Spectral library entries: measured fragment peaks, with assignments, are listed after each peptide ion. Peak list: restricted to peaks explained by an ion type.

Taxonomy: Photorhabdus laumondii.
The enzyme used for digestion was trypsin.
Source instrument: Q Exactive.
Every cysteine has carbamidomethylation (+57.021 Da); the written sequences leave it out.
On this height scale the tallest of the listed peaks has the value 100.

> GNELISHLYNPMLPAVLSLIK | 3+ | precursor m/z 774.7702
	169.097 / 6 = internal PA
	172.072 / 6 = b2
	201.106 / 8 = internal PM-28
	212.103 / 3 = internal NP
	229.101 / 12 = internal PM
	260.196 / 2 = y2
	268.166 / 8 = internal PAV
	284.087 / 2 = b3-17
	301.114 / 6 = b3
	338.183 / 3 = internal ISH
	342.185 / 4 = internal PML
	381.250 / 7 = internal LPAV
	414.198 / 3 = b4
	420.782 / 28 = y8(2+)
	460.313 / 8 = y4
	468.283 / 5 = internal PAVLS
	477.324 / 2 = y9(2+)
	528.256 / 2 = internal HLYN
	562.776 / 5 = b10-17(2+)
	571.285 / 7 = b10(2+)
	573.398 / 7 = y5
	581.367 / 10 = internal PAVLSL
	591.374 / 2 = y11(2+)
	611.300 / 7 = b11-17(2+)
	619.812 / 15 = b11(2+)
	672.466 / 8 = y6
	676.819 / 2 = b12-17(2+)
	685.332 / 4 = b12(2+)
	733.364 / 2 = b7-18
	741.877 / 2 = b13(2+)
	743.503 / 10 = y7
	751.376 / 3 = b7
	836.468 / 3 = a8
	840.556 / 100 = y8
	864.459 / 10 = b8
	953.641 / 22 = y9
	1027.523 / 10 = b9
	1113.565 / 3 = a10
	1124.542 / 6 = b10-17
	1141.565 / 37 = b10
	1352.625 / 3 = b12-17
	1369.661 / 9 = b12
	1482.740 / 6 = b13
Estimated probability: 0.99

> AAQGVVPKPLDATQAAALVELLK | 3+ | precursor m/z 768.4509
	186.088 / 11 = internal QG
	200.103 / 20 = internal AQ
	226.155 / 62 = internal PK
	230.114 / 14 = internal TQ
	256.166 / 12 = internal GVV
	260.197 / 18 = y2
	271.141 / 34 = b3
	285.156 / 22 = internal QGV
	325.225 / 10 = internal VPK
	327.204 / 10 = internal AAAL
	328.163 / 42 = b4
	342.205 / 11 = internal LVE
	373.282 / 21 = y3
	384.226 / 11 = internal QGVV
	399.236 / 32 = a5
	410.200 / 11 = b5-17
	427.230 / 57 = b5
	498.311 / 9 = a6
	502.325 / 29 = y4
	519.323 / 16 = y10-18(2+)
	526.300 / 39 = b6
	551.320 / 14 = internal PKPLD
	601.393 / 34 = y5
	622.357 / 32 = internal PKPLDA
	688.883 / 9 = b14(2+)
	714.477 / 42 = y6
	759.923 / 9 = b16(2+)
	776.952 / 24 = y15(2+)
	785.515 / 71 = y7
	840.998 / 10 = y16(2+)
	856.552 / 100 = y8
	881.018 / 12 = y17-17(2+)
	889.527 / 51 = y17(2+)
	927.589 / 98 = y9
	939.061 / 31 = y18(2+)
	1017.108 / 25 = y20(2+)
	1038.624 / 14 = y10-17
	1055.648 / 34 = y10
	1147.651 / 12 = b12
	1156.696 / 13 = y11
	1227.737 / 10 = y12
	1230.687 / 10 = b13-18
	1248.696 / 14 = b13
	1552.897 / 26 = y15
Estimated probability: 0.99

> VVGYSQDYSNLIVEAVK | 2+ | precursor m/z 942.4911
	130.086 / 10 = y1-17
	136.076 / 43 = imm Y
	147.113 / 21 = y1
	171.149 / 98 = a2
	193.097 / 34 = internal GY-28
	199.144 / 71 = b2
	199.181 / 29 = internal LI-28
	216.098 / 22 = internal SQ
	221.092 / 20 = internal GY
	227.176 / 16 = internal LI
	228.135 / 8 = internal NL
	246.181 / 19 = y2
	256.166 / 82 = b3
	300.155 / 9 = internal VEA
	308.124 / 17 = internal GYS
	317.219 / 29 = y3
	320.161 / 11 = internal VGY
	331.124 / 25 = internal SQD
	341.219 / 9 = internal NLI
	391.234 / 49 = a4
	419.229 / 12 = b4
	428.251 / 9 = y4-18
	446.261 / 50 = y4
	494.187 / 9 = internal YSQD
	545.330 / 67 = y5
	658.414 / 35 = y6
	749.341 / 9 = b7
	771.503 / 18 = y7
	885.542 / 26 = y8
	972.573 / 70 = y9
	1135.636 / 54 = y10
	1209.549 / 13 = b11-17
	1226.577 / 13 = b11
	1250.663 / 82 = y11
	1361.695 / 18 = y12-17
	1378.724 / 34 = y12
	1448.727 / 9 = y13-17
	1465.754 / 100 = y13
	1685.840 / 44 = y15
Estimated probability: 0.99